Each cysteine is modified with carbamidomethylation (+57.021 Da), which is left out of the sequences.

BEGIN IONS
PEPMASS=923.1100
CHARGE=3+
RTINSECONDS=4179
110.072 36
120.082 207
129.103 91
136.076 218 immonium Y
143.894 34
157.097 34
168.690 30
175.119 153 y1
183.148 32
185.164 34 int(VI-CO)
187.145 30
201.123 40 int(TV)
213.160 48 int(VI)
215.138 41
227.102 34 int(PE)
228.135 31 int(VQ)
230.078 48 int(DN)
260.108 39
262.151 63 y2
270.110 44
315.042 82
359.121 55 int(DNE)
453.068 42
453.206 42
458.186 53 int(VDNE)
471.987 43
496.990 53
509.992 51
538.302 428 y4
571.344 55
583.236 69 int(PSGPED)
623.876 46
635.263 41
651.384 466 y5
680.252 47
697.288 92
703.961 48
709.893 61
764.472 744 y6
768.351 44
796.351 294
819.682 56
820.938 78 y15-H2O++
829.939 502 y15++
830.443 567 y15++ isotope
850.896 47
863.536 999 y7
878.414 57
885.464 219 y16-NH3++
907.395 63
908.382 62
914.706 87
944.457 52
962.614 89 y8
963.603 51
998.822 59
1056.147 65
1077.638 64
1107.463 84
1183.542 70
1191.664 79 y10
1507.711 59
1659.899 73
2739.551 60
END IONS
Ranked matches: {"CYTVDNEVQPSGPEDNVVIIYLSR": "90%"}
Modified residues: only the fixed ones; Formula: C120H187N31O42S; Error: -3.2 ppm; Matched intensity: 65%; From protein: Immunoglobulin superfamily containing leucine-rich repeat protein (ISLR, O14498); Measured neutral mass: 2766.308 Da

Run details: The sample derives from Homo sapiens. Acquired with HCD fragmentation.